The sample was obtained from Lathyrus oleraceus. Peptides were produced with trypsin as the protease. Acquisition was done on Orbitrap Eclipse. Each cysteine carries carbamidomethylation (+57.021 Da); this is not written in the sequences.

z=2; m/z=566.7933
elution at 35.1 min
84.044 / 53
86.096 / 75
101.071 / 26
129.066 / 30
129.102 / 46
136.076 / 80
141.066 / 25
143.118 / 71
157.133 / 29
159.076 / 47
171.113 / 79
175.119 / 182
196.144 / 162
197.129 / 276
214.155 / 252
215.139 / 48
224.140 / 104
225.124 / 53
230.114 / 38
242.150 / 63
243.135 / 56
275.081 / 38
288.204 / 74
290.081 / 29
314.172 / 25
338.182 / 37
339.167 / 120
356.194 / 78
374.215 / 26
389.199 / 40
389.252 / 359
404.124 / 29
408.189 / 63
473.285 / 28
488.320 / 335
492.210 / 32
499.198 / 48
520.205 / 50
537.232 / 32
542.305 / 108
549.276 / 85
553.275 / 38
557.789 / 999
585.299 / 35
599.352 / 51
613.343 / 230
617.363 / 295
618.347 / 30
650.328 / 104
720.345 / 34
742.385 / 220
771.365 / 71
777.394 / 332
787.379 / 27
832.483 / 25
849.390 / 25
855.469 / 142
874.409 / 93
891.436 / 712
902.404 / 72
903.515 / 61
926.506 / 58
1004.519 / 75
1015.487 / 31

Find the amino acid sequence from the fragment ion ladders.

The precursor at m/z 566.7933 with charge 2+ has a neutral mass of 1131.572 Da.

y ladder from the C-terminus, baseline water + proton = 19.018:
y1 175.119: +156.101 = R
y2 288.204: +113.085 = L/I
y3 389.252: +101.048 = T
y4 488.320: +99.068 = V
y5 617.363: +129.043 = E
y6 777.394: +160.031 = C(+57.02)
y7 891.436: +114.042 = N
y8 1004.519: +113.083 = L/I
From the end of the y ladder to the whole peptide (MH+): 128.06 = Q

b series | from N-terminus | start H+ (1.007):
b2 242.150: +241.143 = a gap (could be L/I + Q, in either order)
b3 356.194: +114.044 = N

The match is the peptide QLNCEVTIR. Its calculated mass is 1131.571 Da. The mass differences alone cannot distinguish L from I.

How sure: 99%
Annotation: imm(E-18) at 84.044 | imm(L/I) at 86.096 | a1 at 101.071 | y1 at 175.119 | int(TI-18) at 197.129 | a2 at 214.155 | int(TI) at 215.139 | b2-18 at 224.140 | b2-17 at 225.124 | b2 at 242.150 | int(NC) at 275.081 | y2 at 288.204 | int(CE) at 290.081 | b3-18 at 338.182 | b3-17 at 339.167 | b3 at 356.194 | y6^2 at 389.199 | y3 at 389.252 | int(NCE) at 404.124 | y4 at 488.320 | b4-17 at 499.198 | parent-18^2 at 557.789 | y5-18 at 599.352 | y5 at 617.363 | y6 at 777.394 | y7-17 at 874.409 | y7 at 891.436 | y8 at 1004.519